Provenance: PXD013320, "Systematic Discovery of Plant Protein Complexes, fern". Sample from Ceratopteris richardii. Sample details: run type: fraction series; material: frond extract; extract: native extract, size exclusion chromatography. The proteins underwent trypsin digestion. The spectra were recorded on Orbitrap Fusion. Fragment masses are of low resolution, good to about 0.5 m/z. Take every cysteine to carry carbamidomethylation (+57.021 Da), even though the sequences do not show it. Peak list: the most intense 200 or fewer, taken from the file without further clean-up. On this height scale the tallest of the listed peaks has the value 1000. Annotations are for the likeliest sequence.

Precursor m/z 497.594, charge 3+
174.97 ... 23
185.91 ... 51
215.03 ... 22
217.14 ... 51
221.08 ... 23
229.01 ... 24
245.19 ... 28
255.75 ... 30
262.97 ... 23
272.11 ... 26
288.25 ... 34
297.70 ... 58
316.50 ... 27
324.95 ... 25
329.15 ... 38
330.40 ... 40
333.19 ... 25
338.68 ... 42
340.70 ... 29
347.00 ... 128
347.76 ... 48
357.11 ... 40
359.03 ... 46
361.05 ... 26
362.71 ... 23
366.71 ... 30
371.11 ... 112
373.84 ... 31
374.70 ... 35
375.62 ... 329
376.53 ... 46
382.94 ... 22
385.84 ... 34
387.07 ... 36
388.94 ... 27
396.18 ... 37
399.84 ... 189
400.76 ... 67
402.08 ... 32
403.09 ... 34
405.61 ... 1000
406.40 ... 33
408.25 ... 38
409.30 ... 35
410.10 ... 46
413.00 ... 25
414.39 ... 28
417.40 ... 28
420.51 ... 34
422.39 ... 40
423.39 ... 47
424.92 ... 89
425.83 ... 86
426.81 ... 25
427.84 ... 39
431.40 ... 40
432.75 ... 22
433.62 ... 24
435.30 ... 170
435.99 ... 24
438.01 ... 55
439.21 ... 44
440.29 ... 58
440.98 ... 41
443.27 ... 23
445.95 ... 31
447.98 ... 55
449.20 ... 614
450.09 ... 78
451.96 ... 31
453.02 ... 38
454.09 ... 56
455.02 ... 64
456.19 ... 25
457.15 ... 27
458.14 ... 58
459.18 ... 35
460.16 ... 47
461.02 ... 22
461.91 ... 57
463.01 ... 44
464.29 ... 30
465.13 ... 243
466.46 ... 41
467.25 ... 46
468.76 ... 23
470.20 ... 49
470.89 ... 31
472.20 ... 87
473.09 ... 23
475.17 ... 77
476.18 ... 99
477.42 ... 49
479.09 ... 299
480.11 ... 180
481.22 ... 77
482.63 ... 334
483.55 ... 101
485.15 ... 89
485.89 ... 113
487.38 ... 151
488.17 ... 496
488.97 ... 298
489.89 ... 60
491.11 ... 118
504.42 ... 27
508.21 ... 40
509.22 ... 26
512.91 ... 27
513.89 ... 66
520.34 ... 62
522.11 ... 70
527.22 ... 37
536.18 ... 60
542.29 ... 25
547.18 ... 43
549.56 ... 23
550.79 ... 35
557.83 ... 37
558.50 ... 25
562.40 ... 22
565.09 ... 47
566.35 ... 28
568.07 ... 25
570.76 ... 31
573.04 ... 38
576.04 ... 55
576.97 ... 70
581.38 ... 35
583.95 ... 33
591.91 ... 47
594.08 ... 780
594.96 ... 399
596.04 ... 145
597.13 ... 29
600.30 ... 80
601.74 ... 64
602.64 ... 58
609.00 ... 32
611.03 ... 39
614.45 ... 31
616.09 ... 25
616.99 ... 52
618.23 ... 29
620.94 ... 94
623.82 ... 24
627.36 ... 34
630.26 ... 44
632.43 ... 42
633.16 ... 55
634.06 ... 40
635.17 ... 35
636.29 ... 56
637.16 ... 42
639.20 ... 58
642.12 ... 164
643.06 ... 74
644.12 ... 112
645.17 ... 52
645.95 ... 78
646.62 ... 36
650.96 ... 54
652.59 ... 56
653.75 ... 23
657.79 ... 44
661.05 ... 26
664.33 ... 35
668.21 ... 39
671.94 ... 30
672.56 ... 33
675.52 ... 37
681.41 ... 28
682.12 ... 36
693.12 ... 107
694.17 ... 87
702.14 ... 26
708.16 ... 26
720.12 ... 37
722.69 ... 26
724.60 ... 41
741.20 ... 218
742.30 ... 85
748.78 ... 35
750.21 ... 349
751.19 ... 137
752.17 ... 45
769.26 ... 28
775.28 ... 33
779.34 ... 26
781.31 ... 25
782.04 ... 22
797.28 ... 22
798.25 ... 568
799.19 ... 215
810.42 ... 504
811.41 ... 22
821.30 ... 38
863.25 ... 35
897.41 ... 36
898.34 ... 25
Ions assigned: y4 (465.13), y5 (594.08), y6 (693.12), y6²⁺ (347.00), y7 (750.21), y7²⁺ (375.62), y8²⁺ (424.92), y9²⁺ (482.63), b5 (642.12), b6 (741.20), b6²⁺ (371.11), b7 (798.25), b7²⁺ (399.84), b8²⁺ (449.20), b11²⁺ (644.12), y5 iso1 (594.96), b5 iso1 (643.06), b6 iso1 (742.30), y7 iso1 (751.19), b7 iso1 (799.19)
Top hit: KWIVDVGVENM[Oxidation]GK 99%
Modifications: oxidation on M11; Calculated mass: 1489.7599 Da; Intensity explained: 34%; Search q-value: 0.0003; Neutral mass: 1489.760 Da; Residues whose order the peaks leave open: K1-V4, N10-M11, G12-K13